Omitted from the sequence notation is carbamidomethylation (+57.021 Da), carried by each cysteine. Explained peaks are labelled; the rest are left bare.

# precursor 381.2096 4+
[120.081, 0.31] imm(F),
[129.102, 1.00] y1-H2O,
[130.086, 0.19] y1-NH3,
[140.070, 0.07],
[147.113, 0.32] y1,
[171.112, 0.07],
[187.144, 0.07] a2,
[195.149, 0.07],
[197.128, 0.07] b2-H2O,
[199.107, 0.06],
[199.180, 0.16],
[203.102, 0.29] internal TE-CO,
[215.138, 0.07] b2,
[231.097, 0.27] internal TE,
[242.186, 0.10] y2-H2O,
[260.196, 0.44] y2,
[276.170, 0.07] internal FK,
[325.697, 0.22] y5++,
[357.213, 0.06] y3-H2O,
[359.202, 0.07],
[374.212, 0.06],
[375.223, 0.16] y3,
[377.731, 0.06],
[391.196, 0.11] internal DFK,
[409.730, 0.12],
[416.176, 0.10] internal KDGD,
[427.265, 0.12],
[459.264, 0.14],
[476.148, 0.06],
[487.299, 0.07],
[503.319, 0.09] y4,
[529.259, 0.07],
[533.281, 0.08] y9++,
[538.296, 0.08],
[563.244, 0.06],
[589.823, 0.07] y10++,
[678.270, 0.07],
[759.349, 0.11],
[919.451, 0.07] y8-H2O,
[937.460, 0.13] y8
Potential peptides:
1. ITEIKDGDFKN[+0.9840]LK (secure)
PTMs: deamidation on N11 | Calculated mass: 1520.8086 Da | Share of listed intensity explained: 74% | Organism: Homo sapiens | Residues the ladder does not order: I1-T2, D6-D8

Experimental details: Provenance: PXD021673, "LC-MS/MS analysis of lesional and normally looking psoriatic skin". The sample was obtained from Homo sapiens. Experimental condition: material: healthy skin; clinical group: healthy volunteer. The proteins had been digested by trypsin. Tandem mass spectra were obtained on Q Exactive by means of HCD fragmentation.